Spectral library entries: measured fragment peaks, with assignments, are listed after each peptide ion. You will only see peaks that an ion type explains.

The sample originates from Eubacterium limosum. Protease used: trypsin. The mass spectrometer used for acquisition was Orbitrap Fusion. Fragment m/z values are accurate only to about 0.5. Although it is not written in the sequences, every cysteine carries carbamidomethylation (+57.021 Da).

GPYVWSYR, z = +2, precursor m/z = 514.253
318.2/22 [b3]
338.2/8 [y2]
389.2/45 [a4]
417.2/42 [b4]
418.3/6 [b4 13C]
425.2/23 [y3]
426.1/7 [y3 13C]
437.4/16 [y6(2+)]
505.4/26 [prec-18(2+)]
603.3/15 [b5]
604.3/5 [b5 13C]
611.3/100 [y4]
612.4/38 [y4 13C]
710.4/35 [y5]
711.4/10 [y5 13C]
873.5/12 [y6]
874.4/7 [y6 13C]
Est. probability: 99%

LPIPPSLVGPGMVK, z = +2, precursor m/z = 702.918
211.2/2 [b2]
324.3/5 [b3]
493.0/2 [y10(2+)]
541.5/100 [y11(2+)]
588.5/3 [y6]
598.1/7 [y12(2+)]
687.4/2 [y7]
688.3/1 [y7 13C]
694.2/2 [prec-18(2+)]
817.5/2 [b8]
984.6/9 [y10]
985.6/3 [y10 13C]
1081.6/41 [y11]
1082.6/18 [y11 13C]
1159.7/1 [b12]
1194.8/4 [y12]
1195.8/2 [y12 13C]
1258.8/2 [b13]
Est. probability: 99%

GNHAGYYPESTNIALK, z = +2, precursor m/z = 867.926
291.2/10 [b3-18]
309.3/7 [b3]
380.2/9 [b4]
583.2/9 [b6-17]
600.3/26 [b6]
601.2/7 [b6 13C]
728.3/7 [y7-18]
746.4/18 [y7 or b7-17]
763.4/100 [b7]
764.2/16 [b7 13C]
782.6/53 [y14(2+)]
795.0/9 [b15(2+)]
842.5/14 [b8-18]
859.3/61 [prec-18(2+)]
972.6/94 [y9]
973.6/30 [y9 13C]
1135.7/64 [y10]
1136.6/18 [y10 13C]
1298.8/10 [y11]
1299.7/8 [y11 13C]
1355.7/56 [y12]
1356.8/36 [y12 13C]
1404.6/8 [b13]
1426.8/25 [y13]
1427.9/12 [y13 13C]
Est. probability: 99%